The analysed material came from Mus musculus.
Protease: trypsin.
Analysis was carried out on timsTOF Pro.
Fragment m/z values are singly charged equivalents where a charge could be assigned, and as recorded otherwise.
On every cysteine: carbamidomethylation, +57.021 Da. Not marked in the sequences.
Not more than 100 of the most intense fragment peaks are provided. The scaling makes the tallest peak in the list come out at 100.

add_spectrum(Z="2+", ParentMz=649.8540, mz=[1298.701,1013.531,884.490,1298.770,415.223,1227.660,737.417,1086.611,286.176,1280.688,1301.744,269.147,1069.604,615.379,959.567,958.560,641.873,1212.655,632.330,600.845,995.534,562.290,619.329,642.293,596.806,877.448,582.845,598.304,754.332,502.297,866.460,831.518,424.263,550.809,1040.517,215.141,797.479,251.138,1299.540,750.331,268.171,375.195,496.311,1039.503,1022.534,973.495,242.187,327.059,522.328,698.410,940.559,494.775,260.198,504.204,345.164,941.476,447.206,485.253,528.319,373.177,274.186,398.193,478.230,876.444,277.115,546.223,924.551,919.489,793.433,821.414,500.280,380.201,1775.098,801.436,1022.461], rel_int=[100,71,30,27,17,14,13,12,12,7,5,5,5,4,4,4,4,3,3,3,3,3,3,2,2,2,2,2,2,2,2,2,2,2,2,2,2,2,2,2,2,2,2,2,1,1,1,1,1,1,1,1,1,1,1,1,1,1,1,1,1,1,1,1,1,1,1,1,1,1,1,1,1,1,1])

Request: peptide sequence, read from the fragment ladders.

Precursor neutral mass is 1297.693 Da (m/z 649.8540, charge state 2+).

y ladder from the C-terminus, baseline water + proton = 19.018:
y2 260.198: +241.180 = a gap that fits K + L/I (order open)
y4 522.328: +262.130 = a gap that fits V + Y (order open)
y6 737.417: +215.089 = a gap that fits N + T, or Q + S (order open)
y7 884.490: +147.073 = F
y8 1013.531: +129.041 = E
y 1227.660: +214.129 = a gap that fits L/I + T (order open)
From the last y ion to the whole peptide (MH+): 71.04 = A

b ions read from the N-terminal end; the starting point is a proton (1.007):
b 286.176: +285.169 = an open gap
b 415.223: +129.047 = E
b 562.290: +147.067 = F
b 876.444: +314.154 = a gap that fits Q + W (order open)
b 1039.503: +163.059 = Y
From the end of the b ladder to the whole peptide (MH+, less water): 241.19 = a gap that fits K + L/I (order open)

Given the precursor mass, the b ion at 876.444 and the y ion at 522.328 break bonds that are 99.06 apart: V

Reading, N- to C-terminus: A<214.129>EF<215.089>VY<241.180> (unresolved stretches are given as masses).

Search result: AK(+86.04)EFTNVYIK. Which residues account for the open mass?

214.129 Da is K(+86.04), whose residues add up to 214.132.
215.089 Da is TN, whose residues add up to 215.091.
241.180 Da is IK, whose residues add up to 241.179.
Its calculated mass is 1297.692 Da, and the precursor gives 1297.693.

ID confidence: very likely
Peaks accounted for:
* 260.20 = y2
* 522.33 = y4
* 737.42 = y6
* 884.49 = y7
* 1013.53 = y8
* 1227.66 = y9
* 286.18 = b2
* 415.22 = b3
* 562.29 = b4
* 876.44 = b7
* 1039.50 = b8
* 242.19 = y2-H2O
* 995.53 = y8-H2O
* 269.15 = b2-NH3
* 398.19 = b3-NH3
* 1298.70 = p
* 478.23 = TNVY internal